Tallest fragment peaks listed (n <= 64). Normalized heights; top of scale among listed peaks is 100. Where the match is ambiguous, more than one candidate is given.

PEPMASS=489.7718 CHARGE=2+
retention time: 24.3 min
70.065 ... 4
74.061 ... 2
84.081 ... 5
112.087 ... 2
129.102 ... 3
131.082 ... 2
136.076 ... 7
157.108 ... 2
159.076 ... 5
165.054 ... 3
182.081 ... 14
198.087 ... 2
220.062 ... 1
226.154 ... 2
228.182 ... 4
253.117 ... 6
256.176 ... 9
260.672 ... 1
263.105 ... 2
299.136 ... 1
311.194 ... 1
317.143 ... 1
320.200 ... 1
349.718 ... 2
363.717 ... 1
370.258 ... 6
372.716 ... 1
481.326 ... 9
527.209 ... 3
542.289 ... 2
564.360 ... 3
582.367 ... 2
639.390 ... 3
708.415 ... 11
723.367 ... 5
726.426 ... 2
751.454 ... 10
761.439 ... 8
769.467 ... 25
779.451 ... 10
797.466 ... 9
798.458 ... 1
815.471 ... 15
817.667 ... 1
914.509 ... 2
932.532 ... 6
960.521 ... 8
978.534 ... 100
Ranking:
1. RVPKTGSAY [near certain, 99%]
Elemental formula: C43H71N13O13 | Theoretical neutral mass: 977.5294 Da | Error: -0.4 ppm | Share of listed intensity explained: 73% | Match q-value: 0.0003 | Order not fixed by the main ion series: R1-V2, P3-K4
Assigned peaks: 70.065 -> Imm-P, 74.061 -> Imm-T, 84.081 -> Imm-K-NH3, 112.087 -> Imm-R-NH3, 136.076 -> Imm-Y, 182.081 -> y1, 228.182 -> a2, 253.117 -> y2, 256.176 -> b2, 311.194 -> b6-H2O 2+, 317.143 -> TGSA internal, 320.200 -> b6 2+, 363.717 -> b7 2+, 481.326 -> b4, 542.289 -> PKTGSA internal, 564.360 -> b5-H2O, 582.367 -> b5, 639.390 -> b6, 708.415 -> b7-H2O, 723.367 -> y7, 726.426 -> b7, 769.467 -> a8, 779.451 -> b8-H2O, 797.466 -> b8, 978.534 -> parent

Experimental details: The sample comes from Homo sapiens. Sample conditions: extract: MHC class I immunoprecipitated peptides. Digestion protocol: none (no protease). The instrument was orbitrap.